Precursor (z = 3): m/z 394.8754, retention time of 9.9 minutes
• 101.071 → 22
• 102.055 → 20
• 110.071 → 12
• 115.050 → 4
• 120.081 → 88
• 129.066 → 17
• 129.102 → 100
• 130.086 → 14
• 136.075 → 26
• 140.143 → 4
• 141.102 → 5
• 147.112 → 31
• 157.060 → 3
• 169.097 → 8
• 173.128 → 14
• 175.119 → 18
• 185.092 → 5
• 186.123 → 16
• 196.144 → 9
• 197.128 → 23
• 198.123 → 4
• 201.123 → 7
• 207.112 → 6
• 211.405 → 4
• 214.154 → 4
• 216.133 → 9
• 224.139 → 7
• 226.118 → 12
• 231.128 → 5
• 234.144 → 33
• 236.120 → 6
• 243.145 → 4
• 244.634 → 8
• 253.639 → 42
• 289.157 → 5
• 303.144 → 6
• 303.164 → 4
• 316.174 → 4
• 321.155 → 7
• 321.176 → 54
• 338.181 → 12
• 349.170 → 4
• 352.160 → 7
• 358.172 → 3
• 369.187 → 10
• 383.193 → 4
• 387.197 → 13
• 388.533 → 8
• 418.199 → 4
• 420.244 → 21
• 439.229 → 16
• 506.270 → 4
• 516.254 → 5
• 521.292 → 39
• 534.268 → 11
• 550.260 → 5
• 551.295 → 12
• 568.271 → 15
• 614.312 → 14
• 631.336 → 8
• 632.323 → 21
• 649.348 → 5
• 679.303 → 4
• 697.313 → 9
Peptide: GKGGSFQTVSSK
Certainty: 99%
Monoisotopic mass: 1181.6041 Da
Intensity explained: 61%
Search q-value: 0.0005
Order not fixed by the main ion series: G1-K2, G4-S5
Ion assignments: 101.071 is imm Q; 115.050 is internal GG; 120.081 is imm F; 129.102 is y1-H2O; 130.086 is y1-NH3; 147.112 is y1; 169.097 is b2-NH3; 173.128 is internal TV-CO; 186.123 is b2; 201.123 is internal TV; 216.133 is y2-H2O; 226.118 is b3-NH3; 234.144 is y2; 243.145 is b3; 303.164 is y3-H2O; 316.174 is y6-H2O(2+); 321.176 is y3; 369.187 is b5-H2O; 387.197 is b5; 420.244 is y4; 506.270 is a6; 516.254 is b6-H2O; 521.292 is y5; 534.268 is b6; 631.336 is y6-H2O; 632.323 is y6-NH3; 649.348 is y6

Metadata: The analysed material came from Actinia fragacea. Digestion enzyme: trypsin. Note that the instrument was Q Exactive HF.